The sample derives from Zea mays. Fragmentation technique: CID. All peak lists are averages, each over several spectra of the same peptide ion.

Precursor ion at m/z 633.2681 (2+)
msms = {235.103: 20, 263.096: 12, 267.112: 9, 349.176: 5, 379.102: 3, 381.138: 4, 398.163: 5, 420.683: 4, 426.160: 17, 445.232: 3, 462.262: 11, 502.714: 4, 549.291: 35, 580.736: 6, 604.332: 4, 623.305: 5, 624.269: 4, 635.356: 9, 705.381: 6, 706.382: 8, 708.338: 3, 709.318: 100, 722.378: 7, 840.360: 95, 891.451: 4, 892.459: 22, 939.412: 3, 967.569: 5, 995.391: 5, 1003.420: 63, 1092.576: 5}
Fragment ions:
| m/z | ion |
|---|---|
| 349.176 | y3+ +SSR |
| 462.262 | y4+ +L |
| 549.291 | y5+ +S |
| 709.318 | y6+ +C[Carbamidomethyl] |
| 840.360 | y7+ +M |
| 420.683 | y7++ |
| 1003.420 | y8+ +Y |
| 263.096 | b2+ +DF |
| 426.160 | b3+ +Y |
| 445.232 | y4-NH3+ |
| 235.103 | a2+ |
| 398.163 | a3+ |
| 379.102 | MC[Carbamidomethyl]S internal |
Best match: DFYMC[Carbamidomethyl]SLSSR (0.99)
Mods: carbamidomethylation on C5 | Cleavages seen: 6 of 9